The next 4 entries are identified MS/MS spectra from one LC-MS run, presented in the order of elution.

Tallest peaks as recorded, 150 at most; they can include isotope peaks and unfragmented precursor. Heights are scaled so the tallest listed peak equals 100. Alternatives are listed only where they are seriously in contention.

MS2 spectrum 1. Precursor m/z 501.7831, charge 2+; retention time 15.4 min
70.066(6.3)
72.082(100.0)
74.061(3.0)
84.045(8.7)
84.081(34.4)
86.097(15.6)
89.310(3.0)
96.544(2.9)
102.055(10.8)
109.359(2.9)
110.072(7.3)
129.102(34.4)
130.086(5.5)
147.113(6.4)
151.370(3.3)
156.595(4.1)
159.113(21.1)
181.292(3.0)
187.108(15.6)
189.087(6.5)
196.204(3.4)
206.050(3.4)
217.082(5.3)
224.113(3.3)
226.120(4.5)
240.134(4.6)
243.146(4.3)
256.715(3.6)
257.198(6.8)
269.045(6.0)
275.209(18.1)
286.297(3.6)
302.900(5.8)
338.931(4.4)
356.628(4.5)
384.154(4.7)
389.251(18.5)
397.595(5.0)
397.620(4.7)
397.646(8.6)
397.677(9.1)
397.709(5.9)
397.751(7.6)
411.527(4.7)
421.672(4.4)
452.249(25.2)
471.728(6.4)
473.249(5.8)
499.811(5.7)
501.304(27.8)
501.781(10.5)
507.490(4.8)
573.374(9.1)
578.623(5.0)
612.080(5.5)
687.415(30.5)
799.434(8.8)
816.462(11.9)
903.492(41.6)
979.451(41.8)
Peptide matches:
1. VSENALNKK (firm)
Calculated monoisotopic mass: 1001.5506 Da
Termini: one end was not made by the enzyme
Order not fixed by the main ion series: A5-L6
Matched peaks:
  147.113 y(1)
  275.209 y(2)
  389.251 y(3)
  573.374 y(5)
  687.415 y(6)
  816.462 y(7)
  903.492 y(8)
  452.249 y(8)^2
  187.108 b(2)
  129.102 y(1)-H2O
  130.086 y(1)-NH3
  257.198 y(2)-H2O
  799.434 y(7)-NH3
  159.113 a(2)
  501.781 p^2
  189.087 int SE-CO
  217.082 int SE
  243.146 int NK
  72.082 imm. V
  84.045 imm. E-H2O
  84.081 imm. K-NH3
  86.097 imm. L/I
  102.055 imm. E

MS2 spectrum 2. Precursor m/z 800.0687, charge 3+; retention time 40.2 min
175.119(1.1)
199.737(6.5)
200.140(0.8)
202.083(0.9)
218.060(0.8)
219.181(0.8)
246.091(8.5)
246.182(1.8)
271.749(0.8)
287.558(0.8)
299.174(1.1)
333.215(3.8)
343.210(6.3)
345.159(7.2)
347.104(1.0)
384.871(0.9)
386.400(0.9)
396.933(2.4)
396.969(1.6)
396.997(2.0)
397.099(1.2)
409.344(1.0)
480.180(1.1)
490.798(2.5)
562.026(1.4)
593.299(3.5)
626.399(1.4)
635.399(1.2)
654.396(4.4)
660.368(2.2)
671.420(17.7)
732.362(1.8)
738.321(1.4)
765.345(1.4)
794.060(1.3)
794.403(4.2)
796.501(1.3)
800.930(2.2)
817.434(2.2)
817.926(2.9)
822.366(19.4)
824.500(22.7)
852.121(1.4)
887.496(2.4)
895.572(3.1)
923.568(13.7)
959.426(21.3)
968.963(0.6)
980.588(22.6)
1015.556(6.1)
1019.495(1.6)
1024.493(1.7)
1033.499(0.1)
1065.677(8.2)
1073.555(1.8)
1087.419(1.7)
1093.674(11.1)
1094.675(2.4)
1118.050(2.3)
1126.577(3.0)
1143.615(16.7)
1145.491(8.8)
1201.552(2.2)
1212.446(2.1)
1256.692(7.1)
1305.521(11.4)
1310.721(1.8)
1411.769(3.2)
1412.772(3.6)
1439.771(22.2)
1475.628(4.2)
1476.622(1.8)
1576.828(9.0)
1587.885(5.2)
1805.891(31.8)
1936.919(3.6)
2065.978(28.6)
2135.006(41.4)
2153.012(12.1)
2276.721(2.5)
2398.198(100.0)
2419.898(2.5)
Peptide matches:
1. SVRPTLK(ac)VGIC(cam)GEHGGDMESVK (good)
Calculated monoisotopic mass: 2397.1781 Da
Order not fixed by the main ion series: S1-R3, P4-L6, G16-D17, V21-K22
Matched peaks:
  246.182 y(2)
  333.215 y(3)
  593.299 y(5)
  765.345 y(7)
  822.366 y(8)
  959.426 y(9)
  1145.491 y(11)
  1305.521 y(12)
  1475.628 y(14)
  738.321 y(14)^2
  343.210 b(3)
  654.396 b(6)
  824.500 b(7)
  923.568 b(8)
  980.588 b(9)
  490.798 b(9)^2
  1093.674 b(10)
  1310.721 b(12)
  1439.771 b(13)
  1576.828 b(14)
  817.434 b(15)^2
  1805.891 b(17)
  968.963 b(18)^2
  2065.978 b(19)
  1033.499 b(19)^2
  2153.012 b(20)
  1019.495 y(19)-H2O^2
  1024.493 b(19)-H2O^2
  2135.006 b(20)-H2O
  626.399 a(6)
  796.501 a(7)
  895.572 a(8)
  1065.677 a(10)
  1411.769 a(13)
  794.060 p-H2O^3
  2398.198 p
  218.060 int C(cam)G
  347.104 int C(cam)GE
  1094.675 b(10) iso1
  1412.772 a(13) iso1
  1476.622 y(14) iso1

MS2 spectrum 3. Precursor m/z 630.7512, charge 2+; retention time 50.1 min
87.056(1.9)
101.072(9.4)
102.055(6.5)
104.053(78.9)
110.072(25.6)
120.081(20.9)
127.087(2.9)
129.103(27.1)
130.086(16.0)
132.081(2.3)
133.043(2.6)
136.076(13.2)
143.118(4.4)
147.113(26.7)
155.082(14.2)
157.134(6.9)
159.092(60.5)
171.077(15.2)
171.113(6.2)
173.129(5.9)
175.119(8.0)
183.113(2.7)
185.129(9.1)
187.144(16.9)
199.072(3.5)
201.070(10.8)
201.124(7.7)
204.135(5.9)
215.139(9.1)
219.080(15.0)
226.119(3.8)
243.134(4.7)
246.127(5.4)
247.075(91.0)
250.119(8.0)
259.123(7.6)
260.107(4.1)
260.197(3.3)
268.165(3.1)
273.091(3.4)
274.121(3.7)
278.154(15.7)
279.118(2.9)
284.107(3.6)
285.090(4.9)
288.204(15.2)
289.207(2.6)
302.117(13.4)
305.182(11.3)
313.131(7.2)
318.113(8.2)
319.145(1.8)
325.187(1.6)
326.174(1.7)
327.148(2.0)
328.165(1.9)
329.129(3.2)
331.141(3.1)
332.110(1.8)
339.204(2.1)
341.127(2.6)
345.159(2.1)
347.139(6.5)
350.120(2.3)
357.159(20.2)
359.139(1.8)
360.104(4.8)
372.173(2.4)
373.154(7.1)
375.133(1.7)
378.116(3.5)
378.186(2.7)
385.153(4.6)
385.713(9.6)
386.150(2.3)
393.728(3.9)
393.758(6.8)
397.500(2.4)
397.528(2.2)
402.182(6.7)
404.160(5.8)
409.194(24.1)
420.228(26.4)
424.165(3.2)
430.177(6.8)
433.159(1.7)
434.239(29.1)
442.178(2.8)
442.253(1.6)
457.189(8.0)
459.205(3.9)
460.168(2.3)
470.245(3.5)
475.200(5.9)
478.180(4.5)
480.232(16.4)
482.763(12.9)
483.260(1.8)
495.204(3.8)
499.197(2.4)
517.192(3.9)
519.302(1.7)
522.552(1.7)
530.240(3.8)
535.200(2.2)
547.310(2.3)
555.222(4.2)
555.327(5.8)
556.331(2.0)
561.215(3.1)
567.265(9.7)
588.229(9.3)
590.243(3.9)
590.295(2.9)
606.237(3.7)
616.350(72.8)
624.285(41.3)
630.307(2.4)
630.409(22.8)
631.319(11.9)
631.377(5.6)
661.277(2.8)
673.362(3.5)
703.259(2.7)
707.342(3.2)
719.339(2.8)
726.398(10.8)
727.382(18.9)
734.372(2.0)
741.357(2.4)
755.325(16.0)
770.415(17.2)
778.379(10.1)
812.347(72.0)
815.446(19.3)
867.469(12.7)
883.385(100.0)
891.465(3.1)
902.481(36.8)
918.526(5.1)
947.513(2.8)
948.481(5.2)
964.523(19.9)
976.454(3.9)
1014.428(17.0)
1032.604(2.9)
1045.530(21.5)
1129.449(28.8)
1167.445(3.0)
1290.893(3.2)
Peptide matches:
1. MN(deam)MAGMGSAMMK (firm)
Calculated monoisotopic mass: 1259.4841 Da
Order not fixed by the main ion series: none
Matched peaks:
  147.113 y(1)
  278.154 y(2)
  409.194 y(3)
  480.232 y(4)
  567.265 y(5)
  624.285 y(6)
  755.325 y(7)
  812.347 y(8)
  883.385 y(9)
  1014.428 y(10)
  1129.449 y(11)
  247.075 b(2)
  378.116 b(3)
  129.103 y(1)-H2O
  130.086 y(1)-NH3
  360.104 b(3)-H2O
  219.080 a(2)
  350.120 a(3)
  260.107 int MAG
  318.113 int N(deam)MA
  347.139 int MGSA
  375.133 int N(deam)MAG
  104.053 imm. M

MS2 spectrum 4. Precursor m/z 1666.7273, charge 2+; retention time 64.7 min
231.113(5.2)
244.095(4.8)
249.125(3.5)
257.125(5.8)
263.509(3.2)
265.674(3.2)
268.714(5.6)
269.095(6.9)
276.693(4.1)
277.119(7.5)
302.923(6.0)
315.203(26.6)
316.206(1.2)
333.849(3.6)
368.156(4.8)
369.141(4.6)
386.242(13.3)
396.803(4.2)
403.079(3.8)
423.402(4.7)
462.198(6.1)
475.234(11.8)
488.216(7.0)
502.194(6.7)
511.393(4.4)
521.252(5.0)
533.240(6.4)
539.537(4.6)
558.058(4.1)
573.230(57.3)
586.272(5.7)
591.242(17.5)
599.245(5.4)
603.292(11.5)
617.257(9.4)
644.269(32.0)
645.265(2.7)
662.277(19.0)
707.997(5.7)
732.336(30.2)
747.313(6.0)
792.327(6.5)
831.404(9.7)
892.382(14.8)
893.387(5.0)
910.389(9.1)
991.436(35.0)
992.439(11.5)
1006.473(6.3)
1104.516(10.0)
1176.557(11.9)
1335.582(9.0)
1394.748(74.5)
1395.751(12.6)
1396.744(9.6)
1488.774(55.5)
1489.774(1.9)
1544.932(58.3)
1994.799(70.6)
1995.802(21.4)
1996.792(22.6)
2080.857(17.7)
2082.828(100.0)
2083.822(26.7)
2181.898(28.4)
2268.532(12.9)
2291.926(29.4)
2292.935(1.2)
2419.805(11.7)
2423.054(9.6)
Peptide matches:
1. EFENAAFTIQVSPEDC(cam)TGC(cam)ALC(cam)VEQC(cam)PAK picked at isotope +1 (good)
Calculated monoisotopic mass: 3330.4301 Da
Order not fixed by the main ion series: E1-F2, E3-A5, F7-T8, I9-S12, P13-G18, C19-A20, P27-K29
Matched peaks:
  315.203 y(3)
  475.234 y(4)
  603.292 y(5)
  732.336 y(6)
  831.404 y(7)
  991.436 y(8)
  1104.516 y(9)
  1335.582 y(11)
  1994.799 y(17)
  277.119 b(2)
  591.242 b(5)
  662.277 b(6)
  910.389 b(8)
  586.272 y(5)-NH3
  2291.926 y(20)-NH3
  502.194 b(4)-H2O
  573.230 b(5)-H2O
  644.269 b(6)-H2O
  792.327 b(7)-NH3
  892.382 b(8)-H2O
  249.125 a(2)
  244.095 int EN
  257.125 int NAA
  462.198 int FENA
  316.206 y(3) iso1
  893.387 b(8)-H2O iso1
  992.439 y(8) iso1
  1995.802 y(17) iso1
  1996.792 y(17) iso2
  2292.935 y(20)-NH3 iso1

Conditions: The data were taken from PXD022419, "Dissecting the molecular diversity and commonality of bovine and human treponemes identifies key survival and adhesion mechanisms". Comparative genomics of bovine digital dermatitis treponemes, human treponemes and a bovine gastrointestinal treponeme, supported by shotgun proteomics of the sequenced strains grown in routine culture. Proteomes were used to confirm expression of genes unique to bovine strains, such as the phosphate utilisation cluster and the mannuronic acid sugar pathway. Experimental condition: organism: Treponema phagedenis; material: cell pellet. For digestion, trypsin was used. Run on Q Exactive.